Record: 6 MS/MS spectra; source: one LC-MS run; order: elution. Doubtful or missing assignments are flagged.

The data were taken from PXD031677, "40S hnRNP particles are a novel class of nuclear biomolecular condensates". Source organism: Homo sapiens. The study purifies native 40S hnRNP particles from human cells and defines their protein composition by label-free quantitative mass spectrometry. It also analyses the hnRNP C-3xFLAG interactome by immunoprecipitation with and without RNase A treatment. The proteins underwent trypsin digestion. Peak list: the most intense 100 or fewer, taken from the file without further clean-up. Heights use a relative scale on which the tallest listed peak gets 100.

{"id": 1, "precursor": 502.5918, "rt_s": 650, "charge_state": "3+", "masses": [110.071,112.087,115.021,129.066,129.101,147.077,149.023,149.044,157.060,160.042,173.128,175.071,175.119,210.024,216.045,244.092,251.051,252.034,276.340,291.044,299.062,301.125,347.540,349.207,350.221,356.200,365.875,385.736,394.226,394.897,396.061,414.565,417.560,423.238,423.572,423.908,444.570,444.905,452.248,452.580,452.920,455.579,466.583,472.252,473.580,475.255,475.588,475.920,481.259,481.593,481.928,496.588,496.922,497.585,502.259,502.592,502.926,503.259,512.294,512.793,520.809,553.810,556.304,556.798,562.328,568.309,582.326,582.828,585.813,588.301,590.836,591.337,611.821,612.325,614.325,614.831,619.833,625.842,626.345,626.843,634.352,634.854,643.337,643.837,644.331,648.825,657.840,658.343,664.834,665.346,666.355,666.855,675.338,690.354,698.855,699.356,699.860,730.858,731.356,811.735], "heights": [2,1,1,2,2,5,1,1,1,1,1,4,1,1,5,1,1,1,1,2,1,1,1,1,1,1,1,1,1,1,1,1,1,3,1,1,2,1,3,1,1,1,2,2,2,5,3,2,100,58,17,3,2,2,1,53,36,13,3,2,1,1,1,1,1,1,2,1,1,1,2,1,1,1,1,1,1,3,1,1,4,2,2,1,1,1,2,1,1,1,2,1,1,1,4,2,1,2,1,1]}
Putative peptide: no peptide assigned
Observed mass: 1504.754 Da

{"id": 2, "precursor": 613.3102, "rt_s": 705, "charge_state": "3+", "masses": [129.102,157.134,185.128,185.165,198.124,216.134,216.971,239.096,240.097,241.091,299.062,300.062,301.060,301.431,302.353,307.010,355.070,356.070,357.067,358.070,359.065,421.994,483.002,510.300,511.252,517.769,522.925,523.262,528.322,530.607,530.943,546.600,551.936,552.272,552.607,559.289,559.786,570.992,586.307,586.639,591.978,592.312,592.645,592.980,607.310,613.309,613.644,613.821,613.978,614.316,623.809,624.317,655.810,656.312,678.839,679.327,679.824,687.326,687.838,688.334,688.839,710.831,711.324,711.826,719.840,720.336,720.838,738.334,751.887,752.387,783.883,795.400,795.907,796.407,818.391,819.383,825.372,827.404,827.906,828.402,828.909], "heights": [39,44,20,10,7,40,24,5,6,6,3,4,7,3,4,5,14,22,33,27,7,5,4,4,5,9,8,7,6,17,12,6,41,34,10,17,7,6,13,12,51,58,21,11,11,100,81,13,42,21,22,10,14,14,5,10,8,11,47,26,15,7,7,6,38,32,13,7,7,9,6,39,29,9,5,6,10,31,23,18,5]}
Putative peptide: ALSKQEM[Oxidation]ASASSSQR[Dimethyl]GR (35%)
Observed mass: 1836.909 Da
Peak assignments: 157.134 a2, 185.128 b2, 510.300 b5-H2O, 517.769 y10++, 522.925 y14+++, 523.262 y14+++ iso1, 528.322 b5, 551.936 y15+++, 552.272 y15+++ iso1, 552.607 y15+++ iso2, 591.978 precursor-CH4SO+++, 592.312 precursor-CH4SO+++ iso1, 592.645 precursor-CH4SO+++ iso2, 592.980 precursor-CH4SO+++ iso3, 607.310 precursor-H2O+++, 613.309 precursor+++, 613.644 precursor+++ iso1, 613.978 precursor+++ iso2, 614.316 precursor+++ iso3, 623.809 y12-CH4SO++, 624.317 y12-CH4SO++ iso1, 655.810 y12++, 656.312 y12++ iso1, 687.838 y13-CH4SO++, 688.334 y13-CH4SO++ iso1, 688.839 y13-CH4SO++ iso2, 710.831 y13-H2O++, 711.324 y13-NH3++, 711.826 y13-NH3++ iso1, 719.840 y13++, 720.336 y13++ iso1, 720.838 y13++ iso2, 751.887 y14-CH4SO++, 752.387 y14-CH4SO++ iso1, 783.883 y14++, 795.400 y15-CH4SO++, 795.907 y15-CH4SO++ iso1, 796.407 y15-CH4SO++ iso2, 818.391 y15-H2O++, 827.404 y15++, 827.906 y15++ iso1, 828.402 y15++ iso2, 828.909 y15++ iso3

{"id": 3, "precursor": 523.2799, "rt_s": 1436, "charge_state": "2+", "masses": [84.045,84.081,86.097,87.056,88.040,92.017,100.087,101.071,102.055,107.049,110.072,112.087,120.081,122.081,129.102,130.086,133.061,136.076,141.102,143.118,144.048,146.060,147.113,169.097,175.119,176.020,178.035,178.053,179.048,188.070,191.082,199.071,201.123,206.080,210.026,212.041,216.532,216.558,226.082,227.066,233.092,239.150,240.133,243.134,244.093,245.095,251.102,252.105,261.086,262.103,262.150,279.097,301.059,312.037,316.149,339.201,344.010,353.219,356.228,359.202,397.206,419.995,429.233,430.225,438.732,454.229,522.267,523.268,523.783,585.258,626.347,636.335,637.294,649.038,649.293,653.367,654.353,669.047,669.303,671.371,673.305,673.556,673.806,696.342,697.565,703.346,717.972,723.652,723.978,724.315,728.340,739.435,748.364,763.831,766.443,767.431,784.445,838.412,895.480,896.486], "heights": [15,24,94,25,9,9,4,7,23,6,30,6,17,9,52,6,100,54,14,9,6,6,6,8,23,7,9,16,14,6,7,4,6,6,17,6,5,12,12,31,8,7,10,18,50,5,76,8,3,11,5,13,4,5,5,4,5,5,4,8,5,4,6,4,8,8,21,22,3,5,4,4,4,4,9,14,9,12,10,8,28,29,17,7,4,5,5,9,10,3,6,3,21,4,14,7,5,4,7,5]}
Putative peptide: QKVDSLLEN (95%)
Backbone bonds with an ion: 4 of 8 | Observed mass: 1044.545 Da
Peak assignments: 84.045 imm(E-H2O), 84.081 imm(K-NH3), 86.097 imm(L/I), 87.056 imm(N), 88.040 imm(D), 101.071 a1, 102.055 imm(E), 133.061 y1, 239.150 b2-H2O, 240.133 b2-NH3, 244.093 y2-H2O, 245.095 y2-H2O iso1, 262.103 y2, 316.149 int DSL, 339.201 b3-NH3, 356.228 b3, 429.233 int DSLL, 454.229 b4-NH3, 653.367 b6-H2O, 654.353 b6-NH3, 671.371 b6, 673.305 y6-NH3, 766.443 b7-H2O, 767.431 b7-NH3, 784.445 b7, 895.480 b8-H2O, 896.486 b8-H2O iso1

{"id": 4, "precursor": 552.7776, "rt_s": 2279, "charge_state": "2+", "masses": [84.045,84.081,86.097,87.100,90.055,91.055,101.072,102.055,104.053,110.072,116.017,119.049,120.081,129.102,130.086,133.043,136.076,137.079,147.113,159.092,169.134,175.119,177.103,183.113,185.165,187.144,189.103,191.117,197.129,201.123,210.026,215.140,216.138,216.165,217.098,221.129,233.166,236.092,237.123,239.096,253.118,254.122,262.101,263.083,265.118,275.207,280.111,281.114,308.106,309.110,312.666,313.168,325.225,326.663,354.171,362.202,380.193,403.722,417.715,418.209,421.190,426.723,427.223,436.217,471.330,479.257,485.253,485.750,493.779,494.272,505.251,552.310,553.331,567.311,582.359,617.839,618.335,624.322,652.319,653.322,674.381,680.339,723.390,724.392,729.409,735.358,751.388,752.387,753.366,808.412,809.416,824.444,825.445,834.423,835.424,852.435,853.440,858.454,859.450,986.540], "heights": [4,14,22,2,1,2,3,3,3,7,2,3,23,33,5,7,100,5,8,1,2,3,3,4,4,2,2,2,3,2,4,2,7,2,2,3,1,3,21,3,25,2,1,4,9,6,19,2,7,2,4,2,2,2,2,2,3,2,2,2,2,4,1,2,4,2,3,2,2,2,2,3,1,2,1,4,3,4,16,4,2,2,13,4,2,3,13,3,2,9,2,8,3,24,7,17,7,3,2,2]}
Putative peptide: SRGFGFVTYA (99%)
Backbone bonds with an ion: 5 of 9 | Observed mass: 1103.541 Da
Peak assignments: 90.055 y1, 120.081 imm(F), 136.076 imm(Y), 137.079 imm(Y) iso1, 183.113 int VT-H2O, 201.123 int VT, 237.123 int TY-CO, 253.118 y2, 254.122 y2 iso1, 265.118 int TY, 326.663 b6++, 417.715 b8-H2O++, 418.209 b8-NH3++, 426.723 b8++, 427.223 b8++ iso1, 505.251 b5, 624.322 a6, 652.319 b6, 653.322 b6 iso1, 723.390 a7, 724.392 a7 iso1, 751.388 b7, 752.387 b7 iso1, 824.444 a8, 825.445 a8 iso1, 834.423 b8-H2O, 835.424 b8-H2O iso1, 852.435 b8, 853.440 b8 iso1

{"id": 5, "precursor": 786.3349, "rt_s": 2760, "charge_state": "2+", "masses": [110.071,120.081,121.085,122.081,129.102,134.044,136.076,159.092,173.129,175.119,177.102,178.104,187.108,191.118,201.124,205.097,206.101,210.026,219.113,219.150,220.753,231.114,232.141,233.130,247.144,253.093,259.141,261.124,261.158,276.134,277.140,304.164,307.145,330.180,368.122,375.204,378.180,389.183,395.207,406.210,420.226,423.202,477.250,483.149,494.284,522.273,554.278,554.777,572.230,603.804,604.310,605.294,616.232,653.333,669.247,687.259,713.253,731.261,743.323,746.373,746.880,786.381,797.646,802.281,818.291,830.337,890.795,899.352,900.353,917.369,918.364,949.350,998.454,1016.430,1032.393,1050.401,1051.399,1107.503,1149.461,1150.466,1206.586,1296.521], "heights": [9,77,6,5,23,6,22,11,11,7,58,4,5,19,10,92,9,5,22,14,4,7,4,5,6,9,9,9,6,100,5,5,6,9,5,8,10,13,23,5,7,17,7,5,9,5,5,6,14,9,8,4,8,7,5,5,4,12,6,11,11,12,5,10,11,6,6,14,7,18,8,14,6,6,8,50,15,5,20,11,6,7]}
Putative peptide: GFAFVTFDDHDSVD (99%)
Backbone bonds with an ion: 9 of 13 | Observed mass: 1570.655 Da
Peak assignments: 110.071 imm(H), 120.081 imm(F), 121.085 imm(F) iso1, 134.044 y1, 173.129 int VT-CO, 177.102 a2, 178.104 a2 iso1, 187.108 int SV, 191.118 int FA-CO, 201.124 int VT, 205.097 b2, 206.101 b2 iso1, 219.113 int FA, 219.150 int FV-CO, 247.144 int FV, 253.093 int DH, 276.134 b3, 277.140 b3 iso1, 368.122 int DDH, 395.207 a4, 423.202 b4, 483.149 int DDHD, 522.273 b5, 572.230 y5, 669.247 y6-H2O, 687.259 y6, 802.281 y7, 949.350 y8, 1032.393 y9-H2O, 1050.401 y9, 1051.399 y9 iso1, 1149.461 y10, 1150.466 y10 iso1, 1296.521 y11

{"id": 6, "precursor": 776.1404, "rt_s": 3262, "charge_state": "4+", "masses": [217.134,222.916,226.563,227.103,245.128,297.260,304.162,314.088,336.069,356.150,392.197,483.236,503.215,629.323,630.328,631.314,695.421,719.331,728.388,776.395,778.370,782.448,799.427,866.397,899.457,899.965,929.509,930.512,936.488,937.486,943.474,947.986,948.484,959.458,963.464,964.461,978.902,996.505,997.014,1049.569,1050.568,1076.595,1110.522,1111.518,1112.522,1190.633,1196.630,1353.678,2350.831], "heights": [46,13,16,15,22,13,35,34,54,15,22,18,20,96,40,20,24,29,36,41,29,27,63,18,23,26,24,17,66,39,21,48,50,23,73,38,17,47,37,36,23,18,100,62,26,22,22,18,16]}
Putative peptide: FGQKEEPFFPPPEEFVFIHAVPVEER (90%)
Backbone bonds with an ion: 12 of 25 | Source protein: Heterogeneous nuclear ribonucleoprotein U-like protein 2 (HNRNPUL2, Q1KMD3) | Residues: 414-439 | Observed mass: 3100.532 Da
Peak assignments: 217.134 int PF-CO, 227.103 int EP, 245.128 int PF, 304.162 y2, 392.197 int PFF, 629.323 y5, 630.328 y5 iso1, 719.331 b6, 728.388 y6, 799.427 y7, 899.457 y15++, 899.965 y15++ iso1, 936.488 y8, 937.486 y8 iso1, 947.986 y16++, 948.484 y16++ iso1, 963.464 b8, 964.461 b8 iso1, 996.505 y17++, 997.014 y17++ iso1, 1049.569 y9, 1050.568 y9 iso1, 1110.522 b9, 1111.518 b9 iso1, 1112.522 b9 iso2, 1196.630 y10